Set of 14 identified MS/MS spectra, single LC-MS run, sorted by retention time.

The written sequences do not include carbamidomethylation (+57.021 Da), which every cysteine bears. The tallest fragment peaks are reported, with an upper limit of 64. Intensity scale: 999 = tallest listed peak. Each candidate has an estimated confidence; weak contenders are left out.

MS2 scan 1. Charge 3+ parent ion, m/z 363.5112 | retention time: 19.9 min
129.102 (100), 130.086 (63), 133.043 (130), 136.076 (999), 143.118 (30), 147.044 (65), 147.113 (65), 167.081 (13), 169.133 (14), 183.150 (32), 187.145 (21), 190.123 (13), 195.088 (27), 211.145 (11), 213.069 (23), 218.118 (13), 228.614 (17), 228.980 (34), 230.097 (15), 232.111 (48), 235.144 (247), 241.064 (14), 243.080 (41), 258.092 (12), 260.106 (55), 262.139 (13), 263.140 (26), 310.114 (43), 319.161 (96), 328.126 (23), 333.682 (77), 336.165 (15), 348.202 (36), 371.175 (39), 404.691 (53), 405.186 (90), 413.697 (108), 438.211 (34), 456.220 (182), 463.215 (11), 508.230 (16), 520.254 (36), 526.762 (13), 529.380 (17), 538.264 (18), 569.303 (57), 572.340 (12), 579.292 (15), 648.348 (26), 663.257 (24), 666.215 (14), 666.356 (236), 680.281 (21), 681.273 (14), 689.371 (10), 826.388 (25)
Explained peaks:
- 147.113: y1+
- 262.139: y2+
- 319.161: y3+
- 456.220: y4+
- 228.614: y4++
- 569.303: y5+
- 666.356: y6+
- 333.682: y6++
- 826.388: y7+
- 413.697: y7++
- 263.140: b2+
- 129.102: y1-H2O+
- 130.086: y1-NH3+
- 438.211: y4-H2O+
- 648.348: y6-H2O+
- 404.691: y7-H2O++
- 235.144: a2+
- 183.150: internal PI-CO
- 195.088: internal HG
- 211.145: internal PI
- 230.097: internal CP-CO
- 232.111: internal VC-CO
- 258.092: internal CP
- 260.106: internal VC
- 310.114: internal HGD
- 348.202: internal PIH
- 371.175: internal CPI
- 508.230: internal CPIH
- 520.254: internal PIHGD
- 133.043: imm C(cam)
- 136.076: imm Y
Peptide: YVCPIHGDK - 0.99
Elemental formula: C48H73N13O14S; Bonds covered: 7 of 8

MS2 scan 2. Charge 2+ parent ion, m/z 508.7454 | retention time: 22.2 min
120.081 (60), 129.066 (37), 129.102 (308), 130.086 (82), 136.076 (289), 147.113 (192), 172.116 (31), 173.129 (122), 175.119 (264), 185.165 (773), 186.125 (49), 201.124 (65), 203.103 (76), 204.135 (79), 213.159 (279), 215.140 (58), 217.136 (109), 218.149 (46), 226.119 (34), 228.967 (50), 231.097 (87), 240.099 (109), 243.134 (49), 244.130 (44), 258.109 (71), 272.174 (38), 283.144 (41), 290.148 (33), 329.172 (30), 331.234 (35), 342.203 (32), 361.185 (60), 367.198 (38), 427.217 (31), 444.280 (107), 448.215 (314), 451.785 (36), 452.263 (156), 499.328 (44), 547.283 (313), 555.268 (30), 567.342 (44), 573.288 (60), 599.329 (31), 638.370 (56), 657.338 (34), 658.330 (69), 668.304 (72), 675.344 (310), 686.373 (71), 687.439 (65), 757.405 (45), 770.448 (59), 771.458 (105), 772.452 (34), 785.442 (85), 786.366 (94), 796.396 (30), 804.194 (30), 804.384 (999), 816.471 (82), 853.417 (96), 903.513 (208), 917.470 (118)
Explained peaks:
- 147.113: y1+
- 204.135: y2+
- 367.198: y3+
- 668.304: y5+
- 796.396: y6+
- 853.417: y7+
- 427.217: y7++
- 129.102: y1-H2O+
- 130.086: y1-NH3+
- 186.125: y2-H2O+
- 136.076: imm Y
Peptide: YGKDWYGK - 0.90
Elemental formula: C49H65N11O13; Bonds covered: 6 of 7

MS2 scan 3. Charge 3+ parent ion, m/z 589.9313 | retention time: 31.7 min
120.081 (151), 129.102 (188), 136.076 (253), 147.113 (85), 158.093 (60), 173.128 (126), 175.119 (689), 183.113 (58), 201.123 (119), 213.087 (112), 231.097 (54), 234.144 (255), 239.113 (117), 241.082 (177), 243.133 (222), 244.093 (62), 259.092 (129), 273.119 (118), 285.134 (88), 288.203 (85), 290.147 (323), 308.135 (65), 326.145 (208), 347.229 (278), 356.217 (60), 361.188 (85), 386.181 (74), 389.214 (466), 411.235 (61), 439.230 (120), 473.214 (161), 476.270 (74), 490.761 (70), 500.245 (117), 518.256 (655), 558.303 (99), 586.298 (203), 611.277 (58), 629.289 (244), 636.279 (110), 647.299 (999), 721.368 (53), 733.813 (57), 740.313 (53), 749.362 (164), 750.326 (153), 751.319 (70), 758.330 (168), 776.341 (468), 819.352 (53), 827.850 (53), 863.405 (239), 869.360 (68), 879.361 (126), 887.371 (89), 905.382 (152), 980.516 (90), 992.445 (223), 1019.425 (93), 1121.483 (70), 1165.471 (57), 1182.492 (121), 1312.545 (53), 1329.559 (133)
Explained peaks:
- 175.119: y1+
- 290.147: y2+
- 389.214: y3+
- 518.256: y4+
- 647.299: y5+
- 776.341: y6+
- 905.382: y7+
- 1019.425: y8+
- 1182.492: y9+
- 1329.559: y10+
- 733.813: y11++
- 827.850: y13++
- 201.123: b2+
- 439.230: b4+
- 586.298: b5+
- 749.362: b6+
- 863.405: b7+
- 992.445: b8+
- 1121.483: b9+
- 158.093: y1-NH3+
- 273.119: y2-NH3+
- 500.245: y4-H2O+
- 629.289: y5-H2O+
- 758.330: y6-H2O+
- 887.371: y7-H2O+
- 1165.471: y9-NH3+
- 183.113: b2-H2O+
- 173.128: a2+
- 411.235: a4+
- 558.303: a5+
- 721.368: a6+
- 231.097: internal EE-CO
- 239.113: internal TH
- 241.082: internal EE-H2O
- 244.093: internal NE
- 259.092: internal EE
- 285.134: internal HF
- 308.135: internal STH-H2O
- 326.145: internal STH
- 386.181: internal THF
- 473.214: internal STHF
- 120.081: imm F
- 136.076: imm Y
Peptide: ISTHFYNEEEEVDR - 0.99
Elemental formula: C76H110N20O29; Bonds covered: 13 of 13

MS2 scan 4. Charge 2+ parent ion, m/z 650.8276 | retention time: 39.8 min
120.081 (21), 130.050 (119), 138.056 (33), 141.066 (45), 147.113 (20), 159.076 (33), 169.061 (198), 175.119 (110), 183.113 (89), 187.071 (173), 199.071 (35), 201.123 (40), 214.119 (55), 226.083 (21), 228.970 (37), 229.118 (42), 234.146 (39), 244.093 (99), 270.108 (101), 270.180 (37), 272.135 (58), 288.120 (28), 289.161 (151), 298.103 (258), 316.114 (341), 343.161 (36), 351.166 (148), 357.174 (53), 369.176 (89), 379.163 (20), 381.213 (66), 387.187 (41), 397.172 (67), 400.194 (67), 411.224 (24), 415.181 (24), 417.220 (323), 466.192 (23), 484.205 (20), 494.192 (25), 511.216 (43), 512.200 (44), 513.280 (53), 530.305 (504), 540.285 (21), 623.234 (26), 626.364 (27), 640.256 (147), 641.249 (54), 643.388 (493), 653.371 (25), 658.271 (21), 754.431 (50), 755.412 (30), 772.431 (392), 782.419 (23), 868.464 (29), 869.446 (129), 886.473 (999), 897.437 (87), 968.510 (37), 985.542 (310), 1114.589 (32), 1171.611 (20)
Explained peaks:
- 175.119: y1+
- 289.161: y2+
- 417.220: y3+
- 530.305: y4+
- 643.388: y5+
- 772.431: y6+
- 886.473: y7+
- 985.542: y8+
- 1114.589: y9+
- 1171.611: y10+
- 187.071: b2+
- 316.114: b3+
- 415.181: b4+
- 658.271: b6+
- 272.135: y2-NH3+
- 400.194: y3-NH3+
- 513.280: y4-NH3+
- 626.364: y5-NH3+
- 868.464: y7-H2O+
- 869.446: y7-NH3+
- 968.510: y8-NH3+
- 169.061: b2-H2O+
- 298.103: b3-H2O+
- 397.172: b4-H2O+
- 511.216: b5-H2O+
- 512.200: b5-NH3+
- 640.256: b6-H2O+
- 159.076: a2+
- 288.120: a3+
- 387.187: a4+
- 201.123: internal EV-CO
- 214.119: internal VN
- 226.083: internal NE-H2O
- 229.118: internal EV
- 244.093: internal NE
- 343.161: internal EVN
- 357.174: internal NEL
Peptide: EGEVNELLQNR - 0.99
Elemental formula: C53H89N17O21; Bonds covered: 10 of 10

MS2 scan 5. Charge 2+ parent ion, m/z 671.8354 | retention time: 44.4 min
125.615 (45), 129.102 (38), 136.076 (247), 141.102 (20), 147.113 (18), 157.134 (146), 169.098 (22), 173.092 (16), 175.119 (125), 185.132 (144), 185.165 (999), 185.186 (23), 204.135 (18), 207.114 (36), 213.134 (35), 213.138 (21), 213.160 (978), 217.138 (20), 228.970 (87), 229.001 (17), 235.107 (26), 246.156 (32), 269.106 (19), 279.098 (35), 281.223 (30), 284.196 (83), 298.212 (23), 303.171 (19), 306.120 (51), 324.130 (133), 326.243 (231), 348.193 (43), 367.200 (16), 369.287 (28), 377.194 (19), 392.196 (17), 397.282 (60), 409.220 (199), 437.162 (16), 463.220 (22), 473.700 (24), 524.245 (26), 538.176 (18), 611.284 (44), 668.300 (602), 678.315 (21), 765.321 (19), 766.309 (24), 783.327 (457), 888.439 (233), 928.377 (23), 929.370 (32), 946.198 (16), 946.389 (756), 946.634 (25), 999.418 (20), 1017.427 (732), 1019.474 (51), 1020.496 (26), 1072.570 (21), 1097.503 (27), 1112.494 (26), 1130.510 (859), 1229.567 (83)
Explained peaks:
- 175.119: y1+
- 246.156: y2+
- 409.220: y3+
- 524.245: y4+
- 611.284: y5+
- 668.300: y6+
- 783.327: y7+
- 946.389: y8+
- 473.700: y8++
- 1017.427: y9+
- 1130.510: y10+
- 213.160: b2+
- 326.243: b3+
- 397.282: b4+
- 392.196: y3-NH3+
- 765.321: y7-H2O+
- 928.377: y8-H2O+
- 929.370: y8-NH3+
- 999.418: y9-H2O+
- 1112.494: y10-H2O+
- 185.165: a2+
- 369.287: a4+
- 207.114: internal AY-CO
- 235.107: internal AY
- 279.098: internal YD
- 284.196: internal VLA
- 348.193: internal LAY
- 463.220: internal LAYD
- 136.076: imm Y
Peptide: IVLAYDGSDYAR - 0.99
Elemental formula: C60H91N15O20; Bonds covered: 10 of 11

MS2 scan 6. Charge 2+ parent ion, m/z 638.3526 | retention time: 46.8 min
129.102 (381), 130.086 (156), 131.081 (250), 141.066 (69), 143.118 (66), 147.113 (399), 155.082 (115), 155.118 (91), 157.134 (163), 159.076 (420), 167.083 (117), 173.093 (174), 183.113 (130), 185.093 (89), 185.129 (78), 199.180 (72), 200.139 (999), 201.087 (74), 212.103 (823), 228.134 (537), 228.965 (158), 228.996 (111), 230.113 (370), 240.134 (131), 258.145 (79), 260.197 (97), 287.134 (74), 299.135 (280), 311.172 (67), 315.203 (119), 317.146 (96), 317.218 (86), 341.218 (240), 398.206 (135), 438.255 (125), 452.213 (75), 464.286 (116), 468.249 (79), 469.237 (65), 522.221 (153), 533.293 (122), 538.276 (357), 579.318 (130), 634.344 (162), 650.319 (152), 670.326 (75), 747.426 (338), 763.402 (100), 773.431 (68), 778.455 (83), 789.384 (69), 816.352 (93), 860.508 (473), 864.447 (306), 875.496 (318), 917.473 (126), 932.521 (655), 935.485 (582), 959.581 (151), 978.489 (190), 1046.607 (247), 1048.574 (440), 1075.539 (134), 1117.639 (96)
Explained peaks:
- 147.113: y1+
- 522.221: y4+
- 650.319: y5+
- 763.402: y6+
- 864.447: y7+
- 935.485: y8+
- 468.249: y8++
- 1048.574: y9+
- 228.134: b2+
- 341.218: b3+
- 129.102: y1-H2O+
- 130.086: y1-NH3+
- 258.145: y2-H2O+
- 317.146: y5-NH3++
- 917.473: y8-H2O+
- 200.139: a2+
Peptide: NLLATIKDMEK - 0.99
Elemental formula: C55H98N14O18S; Bonds covered: 7 of 10

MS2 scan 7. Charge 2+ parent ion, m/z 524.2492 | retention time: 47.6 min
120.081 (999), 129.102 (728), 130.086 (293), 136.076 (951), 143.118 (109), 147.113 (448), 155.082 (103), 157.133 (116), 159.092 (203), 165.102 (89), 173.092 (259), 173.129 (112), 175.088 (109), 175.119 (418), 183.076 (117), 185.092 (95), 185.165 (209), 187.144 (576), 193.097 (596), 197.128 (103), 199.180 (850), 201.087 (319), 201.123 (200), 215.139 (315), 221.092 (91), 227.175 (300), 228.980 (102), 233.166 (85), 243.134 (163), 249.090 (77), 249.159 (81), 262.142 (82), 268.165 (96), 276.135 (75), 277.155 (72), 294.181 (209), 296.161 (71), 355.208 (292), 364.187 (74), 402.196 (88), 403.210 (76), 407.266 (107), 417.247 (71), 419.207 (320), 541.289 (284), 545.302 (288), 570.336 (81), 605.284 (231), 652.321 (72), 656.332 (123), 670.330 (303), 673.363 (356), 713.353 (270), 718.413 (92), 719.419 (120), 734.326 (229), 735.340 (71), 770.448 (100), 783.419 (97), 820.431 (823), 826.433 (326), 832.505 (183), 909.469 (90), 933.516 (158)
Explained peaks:
- 175.119: y1+
- 419.207: y3+
- 605.284: y4+
- 734.326: y5+
- 201.087: b2+
- 355.208: y3-CH4SO+
- 541.289: y4-CH4SO+
- 670.330: y5-CH4SO+
- 783.419: y6-CH4SO+
- 183.076: b2-H2O+
- 296.161: b3-H2O+
- 173.092: a2+
- 159.092: imm W
Peptide: EAIEWPM(ox)R - 0.90
Elemental formula: C46H70N12O14S; Bonds covered: 5 of 7

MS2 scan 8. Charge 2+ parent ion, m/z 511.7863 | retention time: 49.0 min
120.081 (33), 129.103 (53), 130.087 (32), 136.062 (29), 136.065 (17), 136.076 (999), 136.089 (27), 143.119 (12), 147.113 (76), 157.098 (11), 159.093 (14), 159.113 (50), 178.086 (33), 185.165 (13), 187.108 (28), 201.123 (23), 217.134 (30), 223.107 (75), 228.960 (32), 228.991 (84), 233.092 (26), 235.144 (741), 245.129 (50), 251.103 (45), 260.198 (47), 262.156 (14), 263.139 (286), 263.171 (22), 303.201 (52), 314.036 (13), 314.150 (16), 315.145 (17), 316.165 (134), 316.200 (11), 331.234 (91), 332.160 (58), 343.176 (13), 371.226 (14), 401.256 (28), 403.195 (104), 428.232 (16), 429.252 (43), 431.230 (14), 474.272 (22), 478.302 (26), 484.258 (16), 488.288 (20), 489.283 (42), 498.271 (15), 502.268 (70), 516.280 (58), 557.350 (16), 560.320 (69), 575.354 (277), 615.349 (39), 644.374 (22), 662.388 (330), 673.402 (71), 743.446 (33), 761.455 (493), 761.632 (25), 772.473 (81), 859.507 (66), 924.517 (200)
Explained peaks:
- 147.113: y1+
- 303.201: y3+
- 489.283: y4+
- 560.320: y5+
- 673.402: y6+
- 772.473: y7+
- 859.507: y8+
- 251.103: b2+
- 129.103: y1-H2O+
- 130.087: y1-NH3+
- 233.092: b2-H2O+
- 332.160: b3-H2O+
- 516.280: b5-H2O+
- 223.107: a2+
- 315.145: internal AWG
- 343.176: internal WGV
- 428.232: internal IAWG
- 136.076: imm Y
- 159.093: imm W
Peptide: YSVIAWGVK - 0.99
Elemental formula: C50H75N11O12; Bonds covered: 7 of 8

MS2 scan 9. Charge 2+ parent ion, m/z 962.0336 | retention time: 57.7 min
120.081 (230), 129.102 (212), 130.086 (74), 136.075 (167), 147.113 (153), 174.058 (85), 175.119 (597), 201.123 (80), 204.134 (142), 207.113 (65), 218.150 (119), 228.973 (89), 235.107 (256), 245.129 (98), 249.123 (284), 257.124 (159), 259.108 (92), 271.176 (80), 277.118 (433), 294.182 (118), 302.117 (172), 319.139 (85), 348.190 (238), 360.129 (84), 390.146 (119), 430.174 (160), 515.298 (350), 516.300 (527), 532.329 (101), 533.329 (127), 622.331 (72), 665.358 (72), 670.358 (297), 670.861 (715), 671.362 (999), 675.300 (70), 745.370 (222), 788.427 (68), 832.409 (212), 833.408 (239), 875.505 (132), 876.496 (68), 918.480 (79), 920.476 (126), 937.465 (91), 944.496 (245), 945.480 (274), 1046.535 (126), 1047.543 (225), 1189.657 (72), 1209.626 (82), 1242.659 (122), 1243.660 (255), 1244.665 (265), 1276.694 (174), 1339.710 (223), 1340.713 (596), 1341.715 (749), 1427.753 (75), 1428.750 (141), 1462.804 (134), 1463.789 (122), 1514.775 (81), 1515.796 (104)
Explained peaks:
- 147.113: y1+
- 204.134: y2+
- 665.358: y6+
- 875.505: y8+
- 1189.657: y11+
- 1276.694: y12+
- 1462.804: y14+
- 788.427: y15++
- 235.107: b2+
- 348.190: b3+
- 920.476: b9+
- 129.102: y1-H2O+
- 130.086: y1-NH3+
- 1341.715: b13-H2O+
- 671.362: b13-H2O++
- 207.113: a2+
- 120.081: imm F
- 136.075: imm Y
Peptide: YALLSVSADKPITFNVGK - 0.99
Elemental formula: C89H143N21O26; Bonds covered: 10 of 17
Likely interfering peptide: EFMSSPPVTLSPEDSVAK, 2+, precursor 960.97. Ions: y2+ 218.150, b2+ 277.118, y7+ 745.370, y8+ 832.409, y10+ 1046.535, y12+ 1242.659, y13+ 1339.710

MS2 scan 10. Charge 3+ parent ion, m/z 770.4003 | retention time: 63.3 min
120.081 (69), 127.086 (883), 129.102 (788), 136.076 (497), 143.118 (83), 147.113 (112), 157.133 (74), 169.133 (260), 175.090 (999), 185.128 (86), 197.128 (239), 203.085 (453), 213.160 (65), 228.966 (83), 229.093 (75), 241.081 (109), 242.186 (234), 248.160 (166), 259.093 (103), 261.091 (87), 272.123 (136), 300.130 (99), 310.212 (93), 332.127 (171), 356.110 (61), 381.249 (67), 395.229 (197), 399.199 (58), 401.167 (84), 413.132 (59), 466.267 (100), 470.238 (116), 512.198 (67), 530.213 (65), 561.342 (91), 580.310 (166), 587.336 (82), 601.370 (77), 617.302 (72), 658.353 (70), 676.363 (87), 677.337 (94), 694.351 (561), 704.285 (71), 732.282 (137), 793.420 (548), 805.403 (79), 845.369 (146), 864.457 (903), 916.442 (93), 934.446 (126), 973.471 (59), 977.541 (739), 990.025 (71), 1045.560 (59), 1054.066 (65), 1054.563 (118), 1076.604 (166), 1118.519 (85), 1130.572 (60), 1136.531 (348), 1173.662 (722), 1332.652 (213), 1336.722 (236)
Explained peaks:
- 147.113: y1+
- 248.160: y2+
- 395.229: y3+
- 466.267: y4+
- 580.310: y5+
- 694.351: y6+
- 793.420: y7+
- 864.457: y8+
- 977.541: y9+
- 1076.604: y10+
- 1173.662: y11+
- 587.336: y11++
- 1336.722: y12+
- 1054.066: y19++
- 203.085: b2+
- 332.127: b3+
- 732.282: b7+
- 845.369: b8+
- 973.471: b9+
- 1136.531: b10+
- 1332.652: b12+
- 129.102: y1-H2O+
- 1118.519: b10-H2O+
- 175.090: a2+
- 157.133: internal IA-CO
- 169.133: internal PV-CO
- 185.128: internal IA
- 197.128: internal PV
- 213.160: internal VL
- 229.093: internal NN
- 241.081: internal EE-H2O
- 242.186: internal LK
- 259.093: internal EE
- 261.091: internal ME
- 272.123: internal DGV
- 300.130: internal NNA
- 310.212: internal PVI
- 381.249: internal PVIA
- 399.199: internal AVNN
- 401.167: internal EDGV
- 120.081: imm F
- 136.076: imm Y
- 1054.563: y19++ M+1
Peptide: AMEEDGVLKYPVIAVNNAFTK - 0.99
Elemental formula: C104H165N25O32S; Bonds covered: 16 of 20

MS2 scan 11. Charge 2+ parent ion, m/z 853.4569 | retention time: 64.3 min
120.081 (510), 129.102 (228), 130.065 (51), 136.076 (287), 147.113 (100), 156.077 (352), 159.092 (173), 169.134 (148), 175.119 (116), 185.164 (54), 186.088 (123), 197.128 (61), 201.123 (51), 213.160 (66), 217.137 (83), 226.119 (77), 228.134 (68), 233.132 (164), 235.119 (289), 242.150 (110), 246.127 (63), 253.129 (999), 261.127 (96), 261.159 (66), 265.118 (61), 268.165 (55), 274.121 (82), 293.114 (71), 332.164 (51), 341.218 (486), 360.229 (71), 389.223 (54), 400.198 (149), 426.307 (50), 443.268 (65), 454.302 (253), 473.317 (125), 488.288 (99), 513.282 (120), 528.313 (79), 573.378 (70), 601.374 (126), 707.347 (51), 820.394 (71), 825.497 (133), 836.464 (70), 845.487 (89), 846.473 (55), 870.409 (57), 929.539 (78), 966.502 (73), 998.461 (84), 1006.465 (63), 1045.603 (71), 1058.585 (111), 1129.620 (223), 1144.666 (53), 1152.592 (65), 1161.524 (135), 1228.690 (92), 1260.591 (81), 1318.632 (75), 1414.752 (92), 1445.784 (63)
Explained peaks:
- 147.113: y1+
- 1045.603: y10+
- 1144.666: y11+
- 1445.784: y14+
- 261.127: b2+
- 332.164: b3+
- 129.102: y1-H2O+
- 426.307: y4-H2O+
- 197.128: b2-CH4SO+
- 268.165: b3-CH4SO+
- 233.132: a2+
Peptide: M(ox)IATEVAEQVSSLAIK - 0.90
Elemental formula: C73H128N18O26S; Bonds covered: 5 of 15

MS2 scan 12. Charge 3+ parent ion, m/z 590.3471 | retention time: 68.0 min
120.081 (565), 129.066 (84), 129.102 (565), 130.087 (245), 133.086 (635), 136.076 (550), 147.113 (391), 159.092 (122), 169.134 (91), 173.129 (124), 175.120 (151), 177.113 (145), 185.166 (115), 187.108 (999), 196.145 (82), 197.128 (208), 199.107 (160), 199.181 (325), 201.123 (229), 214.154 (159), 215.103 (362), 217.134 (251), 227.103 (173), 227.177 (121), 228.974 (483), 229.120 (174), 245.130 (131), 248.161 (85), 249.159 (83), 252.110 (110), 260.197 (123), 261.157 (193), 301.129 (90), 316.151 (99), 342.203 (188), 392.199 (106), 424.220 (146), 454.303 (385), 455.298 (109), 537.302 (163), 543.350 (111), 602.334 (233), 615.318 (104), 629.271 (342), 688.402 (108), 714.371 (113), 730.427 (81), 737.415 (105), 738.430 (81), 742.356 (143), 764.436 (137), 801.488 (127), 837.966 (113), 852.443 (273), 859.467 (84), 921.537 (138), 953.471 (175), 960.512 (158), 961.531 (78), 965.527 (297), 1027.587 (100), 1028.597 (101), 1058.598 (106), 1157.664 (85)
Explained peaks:
- 147.113: y1+
- 260.197: y2+
- 602.334: y5+
- 730.427: y6+
- 859.467: y7+
- 960.512: y8+
- 537.302: y9++
- 764.436: y13++
- 129.102: y1-H2O+
- 130.087: y1-NH3+
- 214.154: a2+
Peptide: QILLDLLTEKPMNLK - 0.90
Elemental formula: C80H141N19O23S; Bonds covered: 8 of 14

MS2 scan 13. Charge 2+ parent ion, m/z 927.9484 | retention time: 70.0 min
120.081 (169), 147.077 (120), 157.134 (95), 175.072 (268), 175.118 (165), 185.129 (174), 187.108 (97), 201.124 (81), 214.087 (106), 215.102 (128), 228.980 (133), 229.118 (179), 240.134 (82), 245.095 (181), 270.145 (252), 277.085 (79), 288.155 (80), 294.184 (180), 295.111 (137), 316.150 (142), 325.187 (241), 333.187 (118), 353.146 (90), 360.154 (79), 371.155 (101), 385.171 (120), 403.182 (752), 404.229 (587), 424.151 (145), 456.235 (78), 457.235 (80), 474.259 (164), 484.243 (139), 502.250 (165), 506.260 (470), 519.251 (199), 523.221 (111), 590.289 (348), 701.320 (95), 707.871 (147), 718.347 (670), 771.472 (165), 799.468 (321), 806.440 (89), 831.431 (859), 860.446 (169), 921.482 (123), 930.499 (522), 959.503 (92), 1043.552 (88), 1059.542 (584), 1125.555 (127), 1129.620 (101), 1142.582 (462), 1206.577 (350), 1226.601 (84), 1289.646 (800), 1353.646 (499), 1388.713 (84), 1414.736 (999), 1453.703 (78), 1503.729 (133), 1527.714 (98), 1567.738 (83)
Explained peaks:
- 175.118: y1+
- 333.187: y3+
- 404.229: y4+
- 519.251: y5+
- 590.289: y6+
- 718.347: y7+
- 831.431: y8+
- 930.499: y9+
- 1059.542: y10+
- 1206.577: y11+
- 1353.646: y12+
- 1567.738: y14+
- 175.072: b2+
- 288.155: b3+
- 403.182: b4+
- 502.250: b5+
- 701.320: y7-NH3+
- 457.235: y9-NH3++
- 1142.582: y11-CH4SO+
- 1289.646: y12-CH4SO+
- 1388.713: y13-CH4SO+
- 270.145: b3-H2O+
- 385.171: b4-H2O+
- 484.243: b5-H2O+
- 147.077: a2+
- 187.108: internal DV-CO
- 201.124: internal SI
- 215.102: internal DV
- 229.118: internal ID
- 277.085: internal M(ox)E
- 295.111: internal FM(ox)
- 316.150: internal SID
- 424.151: internal FM(ox)E
- 523.221: internal VFM(ox)E
- 120.081: imm F
Peptide: SSIDVFM(ox)EVIQADAGTR - 0.99
Elemental formula: C78H127N21O29S; Bonds covered: 14 of 16
Likely interfering peptide: IREVTSIPM(ox)IVDADTGFGEAINVYR, 3+, precursor 928.14. Ions: b7+ 799.468, y8+ 921.482, b9+ 1043.552, y14+ 1527.714

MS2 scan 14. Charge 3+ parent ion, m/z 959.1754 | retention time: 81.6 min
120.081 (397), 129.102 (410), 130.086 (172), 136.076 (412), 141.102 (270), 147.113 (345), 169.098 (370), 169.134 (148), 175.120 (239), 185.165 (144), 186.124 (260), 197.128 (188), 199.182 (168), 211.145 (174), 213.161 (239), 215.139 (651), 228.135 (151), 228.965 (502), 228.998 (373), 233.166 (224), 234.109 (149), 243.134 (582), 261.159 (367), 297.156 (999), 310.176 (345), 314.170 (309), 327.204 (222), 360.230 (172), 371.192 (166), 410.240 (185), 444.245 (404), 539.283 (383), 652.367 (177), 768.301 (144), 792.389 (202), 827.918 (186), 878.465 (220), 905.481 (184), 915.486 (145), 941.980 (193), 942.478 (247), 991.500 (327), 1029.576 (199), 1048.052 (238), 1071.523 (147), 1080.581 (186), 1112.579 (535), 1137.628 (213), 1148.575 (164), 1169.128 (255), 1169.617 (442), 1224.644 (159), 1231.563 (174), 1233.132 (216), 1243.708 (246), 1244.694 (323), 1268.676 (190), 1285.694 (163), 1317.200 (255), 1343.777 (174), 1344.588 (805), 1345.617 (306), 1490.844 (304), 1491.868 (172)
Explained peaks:
- 147.113: y1+
- 310.176: y2+
- 827.918: y13++
- 941.980: y15++
- 991.500: y16++
- 1048.052: y17++
- 1112.579: y18++
- 1169.128: y19++
- 1233.132: y20++
- 1268.676: y21++
- 1317.200: y22++
- 878.465: y22+++
- 243.134: b2+
- 539.283: b5+
- 652.367: b6+
- 129.102: y1-H2O+
- 130.086: y1-NH3+
- 1080.581: y18-CH4SO++
- 1224.644: y20-NH3++
- 215.139: a2+
- 297.156: internal PAQ
- 371.192: internal QLE
- 410.240: internal PAQL
- 136.076: imm Y
- 942.478: y15++ M+1
Peptide: IEPAQLEIVLDM(ox)LEDELRDITIYK - 0.90
Elemental formula: C128H211N29O43S; Bonds covered: 11 of 23

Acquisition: The proteins had been digested by trypsin. Fragmentation was carried out by HCD, with Orbitrap Exploris 480 as the instrument.